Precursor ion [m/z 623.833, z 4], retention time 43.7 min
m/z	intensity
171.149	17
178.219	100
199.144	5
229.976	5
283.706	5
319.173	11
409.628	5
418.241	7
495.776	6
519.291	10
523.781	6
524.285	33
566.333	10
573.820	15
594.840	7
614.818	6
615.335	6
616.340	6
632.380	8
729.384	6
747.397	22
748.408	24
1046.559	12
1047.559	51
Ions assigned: 1046.56 -> y(19)^2 | 495.78 -> b(10)^2 | 1047.56 -> b(11) +G | 524.29 -> b(11)^2 | 573.82 -> b(12)^2 +V
Sequence: LSSLEKAGFGGVLLYIDPC(cam)DLPK
Posterior probability: 0.60
Other contenders: n/a
Observed mass: 2491.303 Da

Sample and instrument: This sample is of Homo sapiens origin. Sample details: strain: HEK293T; material: cells; genotype: mysterin RZ finger mutant (H4509A) overexpression; extract: K-ε-GG ubiquitin remnant peptide enrichment. Digestion enzyme: trypsin. Data were collected with HCD fragmentation on Orbitrap Fusion Lumos.